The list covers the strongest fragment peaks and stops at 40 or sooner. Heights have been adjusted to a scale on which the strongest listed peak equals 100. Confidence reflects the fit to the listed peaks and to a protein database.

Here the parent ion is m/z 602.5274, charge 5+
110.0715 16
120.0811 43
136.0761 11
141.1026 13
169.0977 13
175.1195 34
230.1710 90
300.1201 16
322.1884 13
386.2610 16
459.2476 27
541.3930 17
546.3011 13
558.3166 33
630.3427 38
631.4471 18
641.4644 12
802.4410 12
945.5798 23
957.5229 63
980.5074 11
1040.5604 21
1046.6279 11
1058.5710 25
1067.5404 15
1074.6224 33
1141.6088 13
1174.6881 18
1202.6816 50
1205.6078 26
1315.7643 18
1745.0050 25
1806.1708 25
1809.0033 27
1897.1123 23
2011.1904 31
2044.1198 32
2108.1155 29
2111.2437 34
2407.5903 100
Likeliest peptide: [TMT6plex]-REDIVDTM[Oxidation]VFK[TMT6plex]PSDVMLVHFR (almost certain, 99%)
Mods: a TMT 6/10/11-plex tag on the N-terminus, oxidation on M8 and a TMT 6/10/11-plex tag on K11
Calculated mass: 3007.6029 Da
Precursor mass error: -0.8 ppm
Backbone bonds with an ion: 11 of 20
Protein: Ataxin-2-like protein (ATXN2L, Q8WWM7)
Residues: 176-196
Organism: Homo sapiens
Measured neutral mass: 3007.601 Da
Residues the ladder does not order: R1-D3, I4-D6, V9-K11, P12-D14, M16-L17
Annotation: y1 at 175.1195, y2 at 322.1884, y3 at 459.2476, y4 at 558.3166, y6 at 802.4410, b3 at 630.3427, b6 at 957.5229, b7 at 1058.5710, b8 at 1205.6078, b11 at 1809.0033, b14 at 2108.1155, b7-H2O at 1040.5604, b8-CH4SO at 1141.6088, b11-CH4SO at 1745.0050, b14-CH4SO at 2044.1198, internal-PSD at 300.1201, imm H at 110.0715, imm F at 120.0811, whole tag at 230.1710

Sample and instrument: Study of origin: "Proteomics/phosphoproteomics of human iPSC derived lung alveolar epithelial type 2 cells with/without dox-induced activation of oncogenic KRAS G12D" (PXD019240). Taxonomy: Homo sapiens. Sample conditions: strain: iPSC line with NKX2-1 GFP and SFTPC tdTomato reporters; material: iPSC-derived alveolar epithelial type 2 cells; genotype: doxycycline-inducible KRAS G12D in AAVS1; extract: whole proteome; tmt mix: doxycycline vs vehicle. Proteins were proteolysed with trypsin. Measured on Q Exactive HF-X. These are deconvoluted peaks, so an ion of higher charge, the precursor included, can appear at its 1+ m/z.